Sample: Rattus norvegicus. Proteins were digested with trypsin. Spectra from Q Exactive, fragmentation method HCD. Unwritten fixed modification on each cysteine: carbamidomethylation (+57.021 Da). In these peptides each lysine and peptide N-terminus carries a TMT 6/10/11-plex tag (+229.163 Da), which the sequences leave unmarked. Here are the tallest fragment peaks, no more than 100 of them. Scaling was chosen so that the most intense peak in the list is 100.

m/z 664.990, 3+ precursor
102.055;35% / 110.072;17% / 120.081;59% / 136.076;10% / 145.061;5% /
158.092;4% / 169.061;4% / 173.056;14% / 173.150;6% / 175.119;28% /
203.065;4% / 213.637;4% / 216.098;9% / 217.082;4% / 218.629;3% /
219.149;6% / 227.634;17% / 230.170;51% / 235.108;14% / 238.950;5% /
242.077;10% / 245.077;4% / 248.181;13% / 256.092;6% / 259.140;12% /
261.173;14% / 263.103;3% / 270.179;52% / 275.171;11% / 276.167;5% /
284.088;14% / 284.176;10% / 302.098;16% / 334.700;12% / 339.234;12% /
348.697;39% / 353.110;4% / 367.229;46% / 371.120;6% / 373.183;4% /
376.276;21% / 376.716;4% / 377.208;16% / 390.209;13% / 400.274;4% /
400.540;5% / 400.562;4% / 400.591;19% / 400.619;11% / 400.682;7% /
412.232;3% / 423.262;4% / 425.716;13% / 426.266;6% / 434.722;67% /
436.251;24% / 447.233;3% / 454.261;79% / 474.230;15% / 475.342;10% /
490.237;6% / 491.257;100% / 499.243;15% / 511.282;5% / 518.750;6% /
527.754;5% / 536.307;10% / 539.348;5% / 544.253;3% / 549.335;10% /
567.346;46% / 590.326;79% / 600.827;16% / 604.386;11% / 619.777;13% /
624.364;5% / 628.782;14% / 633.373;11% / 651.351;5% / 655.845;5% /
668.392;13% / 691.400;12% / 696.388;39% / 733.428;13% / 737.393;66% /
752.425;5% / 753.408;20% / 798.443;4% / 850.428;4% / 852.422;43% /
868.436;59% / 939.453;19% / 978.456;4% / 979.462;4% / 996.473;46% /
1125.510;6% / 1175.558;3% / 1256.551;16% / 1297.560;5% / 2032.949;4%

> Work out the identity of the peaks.
175.119: y1 +R
276.167: y2 +T
390.209: y3 +N
491.257: y4 +T
590.326: y5 +V
737.393: y6 +F
852.422: y7 +D
939.453: y8 +S
996.473: y9 +G
1125.510: y10 +E
1297.560: y12 +GD
367.229: b1 +H
454.261: b2 +S
227.634: b2²⁺
567.346: b3 +L
284.176: b3²⁺
696.388: b4 +E
348.697: b4²⁺
753.408: b5 +G
377.208: b5²⁺
868.436: b6 +D
434.722: b6²⁺
499.243: b7²⁺ +E
527.754: b8²⁺ +G
1256.551: b10 +SD
628.782: b10²⁺
158.092: y1-NH3
259.140: y2-NH3
373.183: y3-NH3
474.230: y4-NH3
978.456: y9-H2O
436.251: b2-H2O
218.629: b2-H2O²⁺
549.335: b3-H2O
275.171: b3-H2O²⁺
850.428: b6-H2O
425.716: b6-H2O²⁺
979.462: b7-H2O
490.237: b7-H2O²⁺
518.750: b8-H2O²⁺
619.777: b10-H2O²⁺
339.234: a1
426.266: a2
539.348: a3
668.392: a4
145.061: GS internal
173.056: GD internal
203.065: SD internal
216.098: TN internal
217.082: DE-CO internal
235.108: DF-CO internal
245.077: DE internal
263.103: DF internal
284.088: EGD-H2O internal
302.098: EGD internal
102.055: immonium E
110.072: immonium H
120.081: immonium F
230.170: tag ion

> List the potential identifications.
HSLEGDEGSDFVTNTR, 99%